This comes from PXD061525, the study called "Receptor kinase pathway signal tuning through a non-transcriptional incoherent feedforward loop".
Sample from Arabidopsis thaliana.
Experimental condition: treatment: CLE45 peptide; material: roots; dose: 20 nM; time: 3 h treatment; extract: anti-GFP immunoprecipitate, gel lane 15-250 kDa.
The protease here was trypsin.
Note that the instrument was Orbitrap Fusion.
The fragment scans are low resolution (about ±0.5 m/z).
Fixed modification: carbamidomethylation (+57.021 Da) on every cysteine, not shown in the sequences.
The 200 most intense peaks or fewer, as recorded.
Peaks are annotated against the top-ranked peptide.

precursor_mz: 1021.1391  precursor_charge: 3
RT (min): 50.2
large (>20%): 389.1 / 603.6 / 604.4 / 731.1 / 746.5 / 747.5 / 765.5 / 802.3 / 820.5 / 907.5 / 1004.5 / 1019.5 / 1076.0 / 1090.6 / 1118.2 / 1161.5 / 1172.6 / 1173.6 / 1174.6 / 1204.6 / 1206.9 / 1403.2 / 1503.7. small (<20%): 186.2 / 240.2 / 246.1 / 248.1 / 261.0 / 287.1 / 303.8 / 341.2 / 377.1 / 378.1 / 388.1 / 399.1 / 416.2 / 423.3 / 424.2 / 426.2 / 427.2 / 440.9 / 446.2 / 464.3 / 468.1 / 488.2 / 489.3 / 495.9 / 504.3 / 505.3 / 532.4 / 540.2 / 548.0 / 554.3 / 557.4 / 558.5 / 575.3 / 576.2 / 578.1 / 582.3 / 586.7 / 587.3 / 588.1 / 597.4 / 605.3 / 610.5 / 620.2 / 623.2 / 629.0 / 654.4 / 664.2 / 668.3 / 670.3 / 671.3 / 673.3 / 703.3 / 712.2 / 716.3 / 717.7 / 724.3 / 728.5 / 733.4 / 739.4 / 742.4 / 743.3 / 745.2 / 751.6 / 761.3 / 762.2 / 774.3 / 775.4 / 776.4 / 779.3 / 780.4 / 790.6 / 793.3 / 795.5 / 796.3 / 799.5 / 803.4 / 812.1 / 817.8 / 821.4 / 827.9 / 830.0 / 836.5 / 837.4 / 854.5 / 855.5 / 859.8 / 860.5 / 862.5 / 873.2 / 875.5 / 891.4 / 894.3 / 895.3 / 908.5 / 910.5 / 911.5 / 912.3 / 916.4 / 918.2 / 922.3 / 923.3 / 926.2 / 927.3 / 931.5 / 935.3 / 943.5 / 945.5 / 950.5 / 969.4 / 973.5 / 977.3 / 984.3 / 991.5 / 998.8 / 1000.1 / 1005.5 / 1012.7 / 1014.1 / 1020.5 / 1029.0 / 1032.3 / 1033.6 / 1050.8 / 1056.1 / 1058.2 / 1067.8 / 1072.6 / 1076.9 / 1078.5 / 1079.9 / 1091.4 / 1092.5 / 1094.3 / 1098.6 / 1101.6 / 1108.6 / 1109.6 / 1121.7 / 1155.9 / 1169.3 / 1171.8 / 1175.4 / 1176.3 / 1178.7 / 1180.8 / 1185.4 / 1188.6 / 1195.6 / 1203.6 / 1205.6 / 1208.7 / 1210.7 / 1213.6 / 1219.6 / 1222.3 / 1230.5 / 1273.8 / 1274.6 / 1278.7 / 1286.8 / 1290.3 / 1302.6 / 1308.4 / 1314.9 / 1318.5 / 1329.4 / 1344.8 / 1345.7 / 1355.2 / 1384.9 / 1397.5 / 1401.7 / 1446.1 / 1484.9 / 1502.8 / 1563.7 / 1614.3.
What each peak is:
| m/z | ion |
|---|---|
| 532.4 | y4+ |
| 746.5 | y6+ |
| 875.5 | y7+ |
| 1004.5 | y8+ |
| 1172.6 | y10+ |
| 1273.8 | y11+ |
| 1344.8 | y12+ |
| 1401.7 | y13+ |
| 1502.8 | y14+ |
| 922.3 | y17++ |
| 668.3 | b5+ |
| 796.3 | b6+ |
| 943.5 | b7+ |
| 1090.6 | b8+ |
| 1219.6 | b9+ |
| 1094.3 | b19++ |
| 747.5 | y6+ 13C |
| 1005.5 | y8+ 13C |
| 1091.4 | b8+ 13C |
| 1173.6 | y10+ 13C |
| 1345.7 | y12+ 13C |
Match: YEEM[Oxidation]VQFM[Oxidation]EQLVTGATPAEELTVEER - 99%
Modifications: oxidation on M4 and oxidation on M8
Calculated monoisotopic mass: 3060.3944 Da
Share of listed intensity explained: 18%
Bonds covered: 14 of 25
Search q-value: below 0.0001
Observed mass: 3060.395 Da